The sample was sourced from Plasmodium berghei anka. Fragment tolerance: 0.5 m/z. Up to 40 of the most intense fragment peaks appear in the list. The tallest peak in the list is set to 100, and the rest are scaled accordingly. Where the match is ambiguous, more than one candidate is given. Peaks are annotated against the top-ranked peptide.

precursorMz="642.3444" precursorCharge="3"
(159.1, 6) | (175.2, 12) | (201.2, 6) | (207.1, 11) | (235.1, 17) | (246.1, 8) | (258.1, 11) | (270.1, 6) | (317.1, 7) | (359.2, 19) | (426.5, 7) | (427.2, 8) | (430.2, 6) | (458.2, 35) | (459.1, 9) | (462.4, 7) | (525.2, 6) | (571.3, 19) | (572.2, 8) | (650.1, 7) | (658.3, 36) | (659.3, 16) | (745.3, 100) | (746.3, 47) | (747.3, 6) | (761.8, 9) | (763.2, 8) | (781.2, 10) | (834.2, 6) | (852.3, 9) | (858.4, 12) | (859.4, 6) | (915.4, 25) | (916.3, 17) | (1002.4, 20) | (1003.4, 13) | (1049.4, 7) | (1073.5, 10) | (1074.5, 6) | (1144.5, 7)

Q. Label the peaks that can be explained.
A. 175.2 -> y1 +R; 246.1 -> y2 +A; 359.2 -> y3 +L; 458.2 -> y4 +V; 571.3 -> y5 +L; 658.3 -> y6 +S; 745.3 -> y7 +S; 858.4 -> y8 +I; 430.2 -> y8^2+; 915.4 -> y9 +G; 1002.4 -> y10 +S; 1073.5 -> y11 +A; 1144.5 -> y12 +A; 235.1 -> b2 +YA; 781.2 -> b7; 852.3 -> b8 +A; 462.4 -> b9^2+ +A; 317.1 -> b3-17; 650.1 -> b6-18; 763.2 -> b7-18; 834.2 -> b8-18; 1049.4 -> b11-18; 525.2 -> b11-18^2+; 207.1 -> a2; 459.1 -> y4 M+1; 572.2 -> y5 M+1; 659.3 -> y6 M+1; 746.3 -> y7 M+1; 859.4 -> y8 M+1; 916.3 -> y9 M+1; 1003.4 -> y10 M+1; 1074.5 -> y11 M+1

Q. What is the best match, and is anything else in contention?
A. YAVC(+57.02)SSIAASGISSLVLAR [99%]

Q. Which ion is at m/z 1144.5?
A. The ion y12 gives the peak at m/z 1144.5; it corresponds to the last 12 residues (AASGISSLVLAR), charge 1+.

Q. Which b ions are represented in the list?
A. b2, b7, b8 and b9.